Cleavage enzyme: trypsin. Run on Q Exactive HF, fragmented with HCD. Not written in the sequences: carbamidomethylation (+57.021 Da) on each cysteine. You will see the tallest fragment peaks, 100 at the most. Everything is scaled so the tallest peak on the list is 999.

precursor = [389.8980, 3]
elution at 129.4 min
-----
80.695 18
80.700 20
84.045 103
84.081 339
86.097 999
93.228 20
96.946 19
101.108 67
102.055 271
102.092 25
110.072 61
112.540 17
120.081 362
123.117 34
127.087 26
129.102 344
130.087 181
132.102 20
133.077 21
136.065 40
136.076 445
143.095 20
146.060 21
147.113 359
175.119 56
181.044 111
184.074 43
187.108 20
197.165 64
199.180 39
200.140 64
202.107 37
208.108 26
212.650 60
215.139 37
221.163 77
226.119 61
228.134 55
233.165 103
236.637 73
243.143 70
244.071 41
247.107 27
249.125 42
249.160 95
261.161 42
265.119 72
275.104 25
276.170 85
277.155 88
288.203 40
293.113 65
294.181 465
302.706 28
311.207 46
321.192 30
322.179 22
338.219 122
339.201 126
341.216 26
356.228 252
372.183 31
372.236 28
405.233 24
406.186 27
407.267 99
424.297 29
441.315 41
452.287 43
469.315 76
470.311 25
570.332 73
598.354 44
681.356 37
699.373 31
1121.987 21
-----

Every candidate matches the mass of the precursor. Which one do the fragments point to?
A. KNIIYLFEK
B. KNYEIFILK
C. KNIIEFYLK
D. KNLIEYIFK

D (KNLIEYIFK).

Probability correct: 0.99
Assignments: 147.113 y1, 294.181 y2, 407.267 y3, 570.332 y4, 699.373 y5, 243.143 b2, 356.228 b3, 469.315 b4, 598.354 b5, 129.102 y1-H2O, 130.087 y1-NH3, 276.170 y2-H2O, 277.155 y2-NH3, 681.356 y5-H2O, 226.119 b2-NH3, 338.219 b3-H2O, 339.201 b3-NH3, 452.287 b4-NH3, 101.108 a1, 441.315 a4, 200.140 internal-NL-CO, 228.134 internal-NL, 233.165 internal-IF-CO, 261.161 internal-IF, 265.119 internal-EY-CO, 275.104 internal-EY-H2O, 293.113 internal-EY, 341.216 internal-NLI, 84.045 imm(E-H2O), 84.081 imm(K-NH3), 86.097 imm(L/I), 102.055 imm(E), 120.081 imm(F), 136.076 imm(Y)